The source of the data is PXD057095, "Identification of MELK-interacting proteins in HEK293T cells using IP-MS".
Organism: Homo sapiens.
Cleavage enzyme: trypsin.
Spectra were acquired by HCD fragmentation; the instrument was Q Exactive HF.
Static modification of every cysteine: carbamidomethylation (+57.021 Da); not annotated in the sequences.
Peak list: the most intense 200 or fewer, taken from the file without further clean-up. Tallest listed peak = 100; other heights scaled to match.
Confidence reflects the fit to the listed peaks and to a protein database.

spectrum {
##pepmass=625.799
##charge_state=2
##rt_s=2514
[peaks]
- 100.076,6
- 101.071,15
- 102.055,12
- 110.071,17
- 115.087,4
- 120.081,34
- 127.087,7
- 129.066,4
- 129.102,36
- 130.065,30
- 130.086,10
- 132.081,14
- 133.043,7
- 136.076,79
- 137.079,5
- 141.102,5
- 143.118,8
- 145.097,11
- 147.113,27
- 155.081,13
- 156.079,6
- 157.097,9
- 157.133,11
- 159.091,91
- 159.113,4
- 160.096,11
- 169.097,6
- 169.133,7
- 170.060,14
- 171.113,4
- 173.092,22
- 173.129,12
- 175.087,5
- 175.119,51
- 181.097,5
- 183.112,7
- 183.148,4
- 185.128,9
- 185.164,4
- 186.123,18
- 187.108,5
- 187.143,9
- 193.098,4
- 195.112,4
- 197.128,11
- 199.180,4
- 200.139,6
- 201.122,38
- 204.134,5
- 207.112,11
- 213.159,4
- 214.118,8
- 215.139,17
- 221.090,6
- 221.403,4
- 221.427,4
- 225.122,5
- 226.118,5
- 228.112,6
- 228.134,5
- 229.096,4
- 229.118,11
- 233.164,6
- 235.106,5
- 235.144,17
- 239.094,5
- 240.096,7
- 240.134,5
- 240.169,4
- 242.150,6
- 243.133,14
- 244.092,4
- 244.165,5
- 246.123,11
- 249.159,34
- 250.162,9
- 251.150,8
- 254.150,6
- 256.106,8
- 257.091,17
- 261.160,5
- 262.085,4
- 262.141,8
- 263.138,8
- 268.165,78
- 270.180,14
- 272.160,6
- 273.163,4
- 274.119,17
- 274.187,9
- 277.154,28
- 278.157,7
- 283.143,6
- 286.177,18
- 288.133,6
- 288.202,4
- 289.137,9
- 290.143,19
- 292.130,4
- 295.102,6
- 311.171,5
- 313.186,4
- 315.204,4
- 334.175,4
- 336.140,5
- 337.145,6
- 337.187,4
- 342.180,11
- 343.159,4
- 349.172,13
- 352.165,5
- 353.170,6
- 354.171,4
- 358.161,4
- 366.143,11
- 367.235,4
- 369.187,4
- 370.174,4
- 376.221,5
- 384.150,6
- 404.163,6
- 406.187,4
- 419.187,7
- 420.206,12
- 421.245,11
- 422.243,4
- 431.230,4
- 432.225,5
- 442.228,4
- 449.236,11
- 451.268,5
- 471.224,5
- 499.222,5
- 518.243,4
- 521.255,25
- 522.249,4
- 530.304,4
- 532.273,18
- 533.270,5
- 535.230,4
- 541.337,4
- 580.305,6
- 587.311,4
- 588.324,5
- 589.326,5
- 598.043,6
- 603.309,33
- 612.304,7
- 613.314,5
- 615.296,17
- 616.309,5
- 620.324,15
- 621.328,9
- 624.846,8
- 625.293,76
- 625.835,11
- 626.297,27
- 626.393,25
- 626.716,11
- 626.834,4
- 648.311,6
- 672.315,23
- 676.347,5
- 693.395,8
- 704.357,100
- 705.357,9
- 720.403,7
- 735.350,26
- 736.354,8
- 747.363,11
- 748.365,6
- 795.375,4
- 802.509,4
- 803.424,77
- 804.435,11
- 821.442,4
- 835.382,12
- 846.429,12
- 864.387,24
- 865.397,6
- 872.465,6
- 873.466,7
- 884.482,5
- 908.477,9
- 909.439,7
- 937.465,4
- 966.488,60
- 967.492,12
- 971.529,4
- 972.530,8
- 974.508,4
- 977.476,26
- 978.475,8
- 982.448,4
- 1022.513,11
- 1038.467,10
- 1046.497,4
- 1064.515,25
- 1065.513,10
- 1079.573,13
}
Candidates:
  WSLEDVTASDK - 0.99
Modified residues: none
Chemical formula: C54H83N13O21
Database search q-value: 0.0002
Organism: Homo sapiens
Observed mass: 1249.583 Da
Stretches of unproven order: none
Ions assigned: y1 = 147.113, y2 = 262.141, y3 = 349.172, y4 = 420.206, y5 = 521.255, y6 = 620.324, y7 = 735.350, y8 = 864.387, y9 = 977.476, y10 = 1064.515, b2 = 274.119, y1-H2O = 129.102, y1-NH3 = 130.086, y10-H2O = 1046.497, b2-H2O = 256.106, a2 = 246.123, internal VTA-H2O = 254.150, internal VTA = 272.160, internal LED = 358.161, immonium E = 102.055, immonium W = 159.091, immonium W iso1 = 160.096, y6 iso1 = 621.328, y7 iso1 = 736.354, y8 iso1 = 865.397, y9 iso1 = 978.475, y10 iso1 = 1065.513